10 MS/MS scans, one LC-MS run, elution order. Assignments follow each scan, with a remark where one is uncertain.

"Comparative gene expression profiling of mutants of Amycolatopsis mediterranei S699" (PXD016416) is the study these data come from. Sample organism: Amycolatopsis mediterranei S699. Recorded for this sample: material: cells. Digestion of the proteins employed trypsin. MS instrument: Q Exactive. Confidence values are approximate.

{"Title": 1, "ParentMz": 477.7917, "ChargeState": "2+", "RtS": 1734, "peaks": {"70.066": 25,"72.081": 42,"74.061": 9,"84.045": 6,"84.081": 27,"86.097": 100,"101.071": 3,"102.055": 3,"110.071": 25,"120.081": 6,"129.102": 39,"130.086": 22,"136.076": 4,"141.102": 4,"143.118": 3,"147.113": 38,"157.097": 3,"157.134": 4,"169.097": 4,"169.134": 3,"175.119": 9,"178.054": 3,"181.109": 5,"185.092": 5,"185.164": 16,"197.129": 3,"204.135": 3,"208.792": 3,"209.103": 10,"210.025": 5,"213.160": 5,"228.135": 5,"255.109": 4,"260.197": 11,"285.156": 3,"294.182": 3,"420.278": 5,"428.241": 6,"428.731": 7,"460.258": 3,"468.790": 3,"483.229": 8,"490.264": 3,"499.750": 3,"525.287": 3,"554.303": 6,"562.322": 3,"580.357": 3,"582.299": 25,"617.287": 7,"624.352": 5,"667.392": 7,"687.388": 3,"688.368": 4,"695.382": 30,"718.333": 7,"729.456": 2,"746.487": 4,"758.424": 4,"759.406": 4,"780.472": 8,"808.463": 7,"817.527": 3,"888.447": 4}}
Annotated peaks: none made
Suggested sequence: no confident match

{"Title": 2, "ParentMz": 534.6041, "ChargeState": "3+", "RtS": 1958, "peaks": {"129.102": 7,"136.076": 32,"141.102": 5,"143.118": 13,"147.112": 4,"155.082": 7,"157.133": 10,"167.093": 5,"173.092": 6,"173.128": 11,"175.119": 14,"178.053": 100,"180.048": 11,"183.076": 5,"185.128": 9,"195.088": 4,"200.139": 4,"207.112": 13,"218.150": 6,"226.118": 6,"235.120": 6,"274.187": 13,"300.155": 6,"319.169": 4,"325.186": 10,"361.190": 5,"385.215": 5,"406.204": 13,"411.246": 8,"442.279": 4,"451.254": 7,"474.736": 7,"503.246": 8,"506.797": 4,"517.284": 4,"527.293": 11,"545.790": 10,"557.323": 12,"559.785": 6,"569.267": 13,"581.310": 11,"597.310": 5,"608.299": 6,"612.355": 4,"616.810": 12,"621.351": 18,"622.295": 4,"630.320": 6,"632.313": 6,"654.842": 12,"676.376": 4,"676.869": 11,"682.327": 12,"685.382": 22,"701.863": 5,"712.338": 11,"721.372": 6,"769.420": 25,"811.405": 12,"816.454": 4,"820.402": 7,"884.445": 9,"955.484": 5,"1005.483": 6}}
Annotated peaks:
175.12 y1 +R
274.19 y2 +V
632.31 y5 +GWD
820.40 y7 +ST
682.33 b7
Suggested sequence: GARPDGQVSTGWDVR via the M+1 peak, likely, 70%

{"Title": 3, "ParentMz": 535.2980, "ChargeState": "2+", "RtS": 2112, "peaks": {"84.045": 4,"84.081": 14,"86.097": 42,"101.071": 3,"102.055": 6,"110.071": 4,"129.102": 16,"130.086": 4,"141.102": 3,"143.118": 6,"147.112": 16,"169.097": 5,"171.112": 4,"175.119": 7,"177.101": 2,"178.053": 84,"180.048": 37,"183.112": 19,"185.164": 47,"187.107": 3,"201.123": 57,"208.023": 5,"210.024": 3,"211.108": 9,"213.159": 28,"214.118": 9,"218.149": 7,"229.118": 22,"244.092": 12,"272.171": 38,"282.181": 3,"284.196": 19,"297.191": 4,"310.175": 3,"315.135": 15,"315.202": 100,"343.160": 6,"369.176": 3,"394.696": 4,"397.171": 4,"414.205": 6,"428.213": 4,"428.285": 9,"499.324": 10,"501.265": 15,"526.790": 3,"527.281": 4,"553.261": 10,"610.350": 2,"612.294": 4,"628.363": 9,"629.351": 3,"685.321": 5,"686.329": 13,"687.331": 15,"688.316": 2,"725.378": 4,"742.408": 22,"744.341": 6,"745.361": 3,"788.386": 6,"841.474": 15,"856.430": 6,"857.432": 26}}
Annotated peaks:
147.11 y1 +K
218.15 y2 +A
315.20 y3 +P
428.29 y4 +I
499.32 y5 +A
628.36 y6 +E
742.41 y7 +N
841.47 y8 +V
229.12 b2 +EV
129.10 y1-H2O
130.09 y1-NH3
297.19 y3-H2O
610.35 y6-H2O
725.38 y7-NH3
211.11 b2-H2O
310.18 b3-H2O
553.26 b5-H2O
102.06 a1
201.12 a2
282.18 internal AIP
343.16 internal VNE
428.21 internal NEAI
84.05 imm. E-H2O
84.08 imm. K-NH3
86.10 imm. L/I
Suggested sequence: EVVNEAIPAK, near certain, 99%
Matched intensity: 45%
Protein: Trigger factor (tig, A0A9R0UC52)
Peptide ends: one end was not made by the enzyme
Order not shown by the fragments: E1-V2

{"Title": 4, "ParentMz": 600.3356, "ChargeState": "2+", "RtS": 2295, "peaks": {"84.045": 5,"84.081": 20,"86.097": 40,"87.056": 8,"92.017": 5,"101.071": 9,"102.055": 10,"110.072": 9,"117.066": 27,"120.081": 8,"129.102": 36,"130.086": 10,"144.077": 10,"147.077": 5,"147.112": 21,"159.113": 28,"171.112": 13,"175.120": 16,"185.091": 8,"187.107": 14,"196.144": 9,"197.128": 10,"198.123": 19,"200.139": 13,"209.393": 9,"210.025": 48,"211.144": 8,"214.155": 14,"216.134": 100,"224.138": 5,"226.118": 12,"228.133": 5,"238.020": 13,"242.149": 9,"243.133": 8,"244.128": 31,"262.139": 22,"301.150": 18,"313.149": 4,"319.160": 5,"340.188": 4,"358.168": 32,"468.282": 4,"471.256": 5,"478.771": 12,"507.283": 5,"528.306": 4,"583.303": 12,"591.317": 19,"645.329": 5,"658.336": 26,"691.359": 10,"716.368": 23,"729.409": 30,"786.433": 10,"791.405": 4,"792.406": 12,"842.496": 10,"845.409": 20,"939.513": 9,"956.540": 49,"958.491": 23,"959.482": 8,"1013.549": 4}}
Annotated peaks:
147.11 y1 +K
262.14 y2 +D
729.41 y6
842.50 y7 +I
956.54 y8 +N
478.77 y8^2
528.31 y9^2 +V
244.13 b2 +(cam)-SV
358.17 b3 +N
471.26 b4 +I
129.10 y1-H2O
130.09 y1-NH3
583.30 y5-H2O
939.51 y8-NH3
226.12 b2-H2O
340.19 b6-NH3^2
117.07 a1
216.13 a2
200.14 internal NI-CO
211.14 internal PL
228.13 internal NI
243.13 internal LE
468.28 internal KPLE
84.05 imm. E-H2O
84.08 imm. K-NH3
86.10 imm. L/I
87.06 imm. N
102.06 imm. E
Suggested sequence: (cam)-SVNIKPLEDK, likely, 70%

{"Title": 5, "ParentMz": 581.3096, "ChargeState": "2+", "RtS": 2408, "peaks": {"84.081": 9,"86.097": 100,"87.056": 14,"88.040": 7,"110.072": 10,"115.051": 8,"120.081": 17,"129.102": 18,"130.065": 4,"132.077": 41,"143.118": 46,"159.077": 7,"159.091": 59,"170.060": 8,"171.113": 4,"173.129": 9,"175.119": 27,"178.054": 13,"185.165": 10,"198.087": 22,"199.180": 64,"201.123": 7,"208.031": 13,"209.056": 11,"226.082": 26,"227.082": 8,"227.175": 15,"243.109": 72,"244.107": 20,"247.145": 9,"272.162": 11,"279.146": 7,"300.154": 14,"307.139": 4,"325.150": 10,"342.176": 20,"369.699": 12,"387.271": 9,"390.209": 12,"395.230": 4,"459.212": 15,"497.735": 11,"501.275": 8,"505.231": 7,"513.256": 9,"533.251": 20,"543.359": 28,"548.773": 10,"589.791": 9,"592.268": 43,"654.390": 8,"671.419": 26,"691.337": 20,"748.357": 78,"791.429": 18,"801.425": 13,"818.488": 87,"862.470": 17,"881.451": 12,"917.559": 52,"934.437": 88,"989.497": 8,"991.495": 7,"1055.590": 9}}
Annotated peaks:
175.12 y1 +R
390.21 y3 +NT
505.23 y4 +D
592.27 y5 +S
691.34 y6 +V
748.36 y7 +G
934.44 y8 +W
227.18 b2 +LI
459.21 y8-NH3^2
199.18 a2
86.10 imm. L/I
87.06 imm. N
88.04 imm. D
159.09 imm. W
Suggested sequence: LIWGVSDNTR via the M+1 peak, near certain, 99%
Matched intensity: 40%
Protein: NAD-dependent epimerase/dehydratase (RAM_30655, A0A9R0UBA3)
Order not shown by the fragments: N8-T9

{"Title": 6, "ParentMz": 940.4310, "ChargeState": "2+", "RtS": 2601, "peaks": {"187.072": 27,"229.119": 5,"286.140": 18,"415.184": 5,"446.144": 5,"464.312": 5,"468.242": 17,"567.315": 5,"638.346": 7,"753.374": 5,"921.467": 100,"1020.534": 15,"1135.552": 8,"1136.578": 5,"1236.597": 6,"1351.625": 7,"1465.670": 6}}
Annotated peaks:
468.24 y4
567.32 y5 +V
638.35 y6 +A
753.37 y7 +D
921.47 y9 +PA
1020.53 y10 +V
1135.55 y11 +D
1236.60 y12 +T
1351.63 y13 +D
1465.67 y14 +N
187.07 b2 +DA
286.14 b3 +V
415.18 b4 +E
229.12 internal VE
Suggested sequence: DAVENDTDVPADAVSAYK, near certain, 99%
Matched intensity: 94%
Protein: Metal ABC transporter periplasmic protein (RAM_44635, A0A9R0UDR5)
Peptide ends: one end was not made by the enzyme
Order not shown by the fragments: D1-A2, P10-A11, S15-K18

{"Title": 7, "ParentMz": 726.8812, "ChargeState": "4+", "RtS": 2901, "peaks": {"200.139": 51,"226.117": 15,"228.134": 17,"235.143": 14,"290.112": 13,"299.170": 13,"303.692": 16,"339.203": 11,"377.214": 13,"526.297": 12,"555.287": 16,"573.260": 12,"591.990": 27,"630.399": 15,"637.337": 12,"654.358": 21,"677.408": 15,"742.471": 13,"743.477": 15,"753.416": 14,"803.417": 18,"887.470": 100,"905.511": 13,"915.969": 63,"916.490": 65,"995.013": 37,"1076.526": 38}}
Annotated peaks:
677.41 y5
339.20 y5^2
905.51 y7 +LD
887.47 y14^2
591.99 y14^3
995.01 y17^2 +GSA
1076.53 y18^2 +Y
228.13 b2 +(cam)-GL
299.17 b3 +A
555.29 b6 +AQG
654.36 b7 +V
753.42 b8 +V
916.49 b9 +Y
637.34 b7-NH3
200.14 a2
226.12 internal PQ
Suggested sequence: (cam)-GLAAQGVVYGSAPQLTYEHLDLNFKR, long shot, 35%

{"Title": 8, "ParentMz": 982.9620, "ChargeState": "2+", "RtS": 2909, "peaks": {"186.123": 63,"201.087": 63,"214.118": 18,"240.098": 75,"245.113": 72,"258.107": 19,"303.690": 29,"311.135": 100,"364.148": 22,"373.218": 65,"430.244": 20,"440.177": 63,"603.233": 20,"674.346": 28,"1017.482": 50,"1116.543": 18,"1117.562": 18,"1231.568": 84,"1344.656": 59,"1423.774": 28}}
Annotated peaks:
245.11 y2 +PE
674.35 y6
1017.48 y9 +DVE
1116.54 y10 +V
1231.57 y11 +D
1344.66 y12 +I
258.11 b2 +EQ
240.10 b2-H2O
311.14 b3-H2O
440.18 b4-H2O
603.23 b5-H2O
201.09 internal AE
364.15 internal AEY
373.22 internal PFK
430.24 internal GPFK
Suggested sequence: EQAEYIDVDVEGPFKPE, very likely, 90%
Matched intensity: 83%
Protein: Adenosylhomocysteinase (ahcY, A0A9R0UD78)
Peptide ends: one end was not made by the enzyme
Order not shown by the fragments: E1-Q2, A3-Y5, D9-E11, G12-K15, P16-E17

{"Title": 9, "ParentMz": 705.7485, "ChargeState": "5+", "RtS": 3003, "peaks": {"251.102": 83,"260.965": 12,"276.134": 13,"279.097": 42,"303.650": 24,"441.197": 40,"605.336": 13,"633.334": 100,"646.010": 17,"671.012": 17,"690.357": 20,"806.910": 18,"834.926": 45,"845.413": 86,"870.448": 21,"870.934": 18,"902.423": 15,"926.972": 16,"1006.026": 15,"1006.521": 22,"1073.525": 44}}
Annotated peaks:
834.93 y14^2
870.45 y15^2 +A
926.97 y16^2 +L
1006.03 y18^2 +SA
671.01 y18^3
633.33 b5
845.41 b7 +PD
1073.53 b9 +LD
605.34 a5
251.10 internal YS
279.10 internal DY
441.20 internal PDLD
1006.52 y18^2 13C
Suggested sequence: ARYELPDLDYDYSALAPHISGEINELH(cam)HTK, long shot, 10%; else ARYELPDLDYDYSALAPHISGEINELHH(cam)TK, long shot, 10%; else ARYELPDLDYDYSALAPH(cam)ISGEINELHHTK, long shot, 10%; else ARYELPDLDYDYSALAPHISGEINE(cam)LHHTK, long shot, 5%

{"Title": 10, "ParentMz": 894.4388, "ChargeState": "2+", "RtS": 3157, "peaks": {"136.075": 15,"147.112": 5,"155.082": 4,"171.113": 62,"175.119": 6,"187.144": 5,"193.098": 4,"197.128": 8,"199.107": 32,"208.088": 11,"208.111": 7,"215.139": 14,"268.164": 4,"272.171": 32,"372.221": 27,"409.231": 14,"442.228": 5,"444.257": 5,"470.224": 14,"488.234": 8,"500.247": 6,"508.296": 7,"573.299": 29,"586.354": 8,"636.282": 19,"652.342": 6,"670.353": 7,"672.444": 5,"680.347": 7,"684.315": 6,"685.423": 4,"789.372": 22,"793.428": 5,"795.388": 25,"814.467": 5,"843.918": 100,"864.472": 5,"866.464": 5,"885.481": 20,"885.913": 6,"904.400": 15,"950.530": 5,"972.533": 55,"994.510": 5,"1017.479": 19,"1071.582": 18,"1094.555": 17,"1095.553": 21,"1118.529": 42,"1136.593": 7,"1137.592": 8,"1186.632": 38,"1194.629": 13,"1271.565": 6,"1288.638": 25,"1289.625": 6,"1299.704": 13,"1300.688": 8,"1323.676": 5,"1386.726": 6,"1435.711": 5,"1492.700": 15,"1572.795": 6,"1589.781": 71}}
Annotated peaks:
175.12 y1 +R
272.17 y2 +P
573.30 y5 +ATE
789.37 y7 +TD
904.40 y8 +D
1017.48 y9 +L
1118.53 y10 +T
1288.64 y12 +GI
1435.71 y13 +F
1492.70 y14 +G
1589.78 y15 +P
795.39 y15^2
843.92 y16^2 +P
199.11 b2 +TP
500.25 b5 +PGF
670.35 b7 +GI
652.34 b7-H2O
866.46 b9-H2O
171.11 a2
268.16 a3
885.91 prec-NH3^2
155.08 internal PG
187.14 internal IT-CO
197.13 internal IT-H2O
215.14 internal IT
Suggested sequence: TPPGFGITLDTDATEPR, very likely, 90%
Matched intensity: 56%
Protein: Anti-sigma factor antagonist (RAM_01475, A0A9R0U5Q9)
Peptide ends: one end was not made by the enzyme
Order not shown by the fragments: G6-I7, T11-D12, A13-E15